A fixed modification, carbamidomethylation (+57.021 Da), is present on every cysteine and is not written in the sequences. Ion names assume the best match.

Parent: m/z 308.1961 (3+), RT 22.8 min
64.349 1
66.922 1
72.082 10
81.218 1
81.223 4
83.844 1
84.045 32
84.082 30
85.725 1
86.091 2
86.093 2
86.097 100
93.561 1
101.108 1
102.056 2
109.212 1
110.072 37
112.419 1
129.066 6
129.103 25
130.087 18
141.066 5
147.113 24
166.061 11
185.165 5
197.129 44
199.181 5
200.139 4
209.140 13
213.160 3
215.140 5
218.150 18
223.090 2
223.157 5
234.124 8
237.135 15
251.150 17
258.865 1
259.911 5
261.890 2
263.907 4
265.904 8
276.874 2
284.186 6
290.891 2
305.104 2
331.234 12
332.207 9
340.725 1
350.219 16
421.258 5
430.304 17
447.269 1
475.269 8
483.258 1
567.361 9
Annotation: 72.082 = Imm-V | 84.045 = Imm-E-H2O | 84.082 = Imm-K-NH3 | 86.097 = Imm-L/I | 101.108 = Imm-K | 102.056 = a1 | 110.072 = Imm-H | 129.103 = y1-H2O | 130.087 = y1-NH3 | 147.113 = y1 | 185.165 = int VL-CO | 200.139 = y2-H2O | 209.140 = int HV-CO | 213.160 = int VL | 215.140 = a2 | 218.150 = y2 | 223.157 = int IH-CO | 237.135 = int HV | 251.150 = int IH | 284.186 = y5++ | 331.234 = y3 | 340.725 = y6++ | 350.219 = int IHV | 421.258 = int HVLA | 430.304 = y4 | 475.269 = b4-H2O | 567.361 = y5
Top candidate: ELIHVLAK
Assignment confidence: 0.99
Precursor mass error: +1.9 ppm; Intensity explained: 76%; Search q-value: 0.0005; Protein: Phosphoribosylformylglycinamidine synthase (SMACR_03769, A0A8S8ZIR4); Measured neutral mass: 921.566 Da; Order taken from the database: E1-L2

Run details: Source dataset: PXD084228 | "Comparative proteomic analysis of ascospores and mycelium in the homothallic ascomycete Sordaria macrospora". This sample is of Sordaria macrospora origin. Sample details: genotype: wild type; medium: SWG medium. Peptides were generated by digestion with trypsin. How were the spectra acquired? On Q Exactive HF, using HCD.